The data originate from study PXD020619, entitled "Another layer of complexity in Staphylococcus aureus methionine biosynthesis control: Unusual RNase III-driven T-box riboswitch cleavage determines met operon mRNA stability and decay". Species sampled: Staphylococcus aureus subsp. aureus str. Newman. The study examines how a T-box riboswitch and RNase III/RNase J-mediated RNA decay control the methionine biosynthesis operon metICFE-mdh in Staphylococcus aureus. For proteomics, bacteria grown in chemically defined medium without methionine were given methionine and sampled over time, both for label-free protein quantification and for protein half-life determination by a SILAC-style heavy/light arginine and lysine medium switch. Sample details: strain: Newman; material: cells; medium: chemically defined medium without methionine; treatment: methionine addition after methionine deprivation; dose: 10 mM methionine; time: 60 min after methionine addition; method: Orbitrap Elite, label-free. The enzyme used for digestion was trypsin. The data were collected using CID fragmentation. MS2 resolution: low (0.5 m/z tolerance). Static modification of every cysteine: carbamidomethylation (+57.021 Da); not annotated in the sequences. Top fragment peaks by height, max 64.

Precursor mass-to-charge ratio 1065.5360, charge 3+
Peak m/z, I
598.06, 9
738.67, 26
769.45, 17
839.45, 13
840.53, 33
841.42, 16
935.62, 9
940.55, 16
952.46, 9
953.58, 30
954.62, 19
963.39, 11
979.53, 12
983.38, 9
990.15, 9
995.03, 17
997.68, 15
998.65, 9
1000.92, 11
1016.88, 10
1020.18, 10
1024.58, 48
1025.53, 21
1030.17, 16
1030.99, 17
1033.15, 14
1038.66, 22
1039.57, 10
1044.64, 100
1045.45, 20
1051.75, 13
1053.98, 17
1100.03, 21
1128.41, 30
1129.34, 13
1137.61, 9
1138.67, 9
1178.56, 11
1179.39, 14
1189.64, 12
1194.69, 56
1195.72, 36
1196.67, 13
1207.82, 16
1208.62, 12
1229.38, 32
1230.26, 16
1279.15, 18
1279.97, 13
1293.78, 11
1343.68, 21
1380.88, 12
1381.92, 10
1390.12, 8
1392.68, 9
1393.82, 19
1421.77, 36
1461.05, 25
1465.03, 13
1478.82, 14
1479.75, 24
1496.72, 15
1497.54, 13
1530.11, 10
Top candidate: HTDGVEVTTGPLGQGFSMSVGLALAEDHLAGK (confidence 0.65) or HTDGVEVTTGPLGQGFAM(ox)SVGLALAEDHLAGK (confidence 0.25)
Precursor neutral mass: 3193.586 Da
Marked peaks under the best match:
ion	m/z
y12²⁺	598.06
y7	769.45
b8	839.45
y8	840.53
y8 M+1	841.42
b9	940.55
y9	953.58
y9 M+1	954.62
b10-H2O	979.53
y10	1024.58
y10 M+1	1025.53
y23²⁺	1128.41
y11	1137.61
y24²⁺ or b24²⁺	1178.56
b12-H2O	1189.64
y12	1194.69
y12 M+1	1195.72
y25²⁺	1229.38
y13	1293.78
y14	1380.88
y14 M+1	1381.92
b14 or y28²⁺	1392.68
b29²⁺	1461.05
y30²⁺	1478.82